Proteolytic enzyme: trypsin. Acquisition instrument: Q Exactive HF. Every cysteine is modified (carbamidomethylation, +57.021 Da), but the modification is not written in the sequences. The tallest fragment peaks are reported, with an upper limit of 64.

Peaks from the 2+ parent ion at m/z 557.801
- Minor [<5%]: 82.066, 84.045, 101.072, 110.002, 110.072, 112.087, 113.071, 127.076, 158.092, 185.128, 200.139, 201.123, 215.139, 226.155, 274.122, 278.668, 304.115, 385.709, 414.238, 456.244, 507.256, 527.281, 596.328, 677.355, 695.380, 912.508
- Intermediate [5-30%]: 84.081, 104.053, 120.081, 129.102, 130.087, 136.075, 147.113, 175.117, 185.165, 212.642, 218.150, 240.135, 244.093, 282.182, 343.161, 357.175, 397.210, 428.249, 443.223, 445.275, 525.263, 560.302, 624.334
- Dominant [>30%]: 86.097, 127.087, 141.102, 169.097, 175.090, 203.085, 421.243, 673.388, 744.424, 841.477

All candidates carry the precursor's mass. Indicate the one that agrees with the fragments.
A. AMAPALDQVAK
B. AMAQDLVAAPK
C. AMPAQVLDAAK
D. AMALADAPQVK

A fits best. b and y ions matched: 11 for A, 6 for B, 5 for C and 6 for D.

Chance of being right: 0.99
Assigned peaks:
- 175.090: a2
- 203.085: b2
- 86.097: Imm-L/I
- 744.424: y7
- 421.243: y8^2
- 169.097: int(AP)
- 841.477: y8
- 141.102: int(AP-28)
- 673.388: y6
- 397.210: int(PALD)
- 129.102: y1-18
- 560.302: y5
- 218.150: y2
- 84.081: Imm-K-17
- 525.263: int(PALDQ)
- 147.113: y1
- 244.093: int(DQ)
- 104.053: Imm-M
- 445.275: y4
- 130.087: y1-17
- 428.249: y4-17
- 282.182: int(PAL)
- 240.135: int(APA)
- 624.334: int(PALDQV)
- 357.175: int(LDQ)
- 343.161: int(DQV)
- 912.508: y9
- 456.244: int(LDQV)
- 274.122: b3
- 84.045: Imm-Q-17
- 101.072: Imm-Q
- 201.123: y2-17
- 200.139: y2-18
- 185.128: int(AL)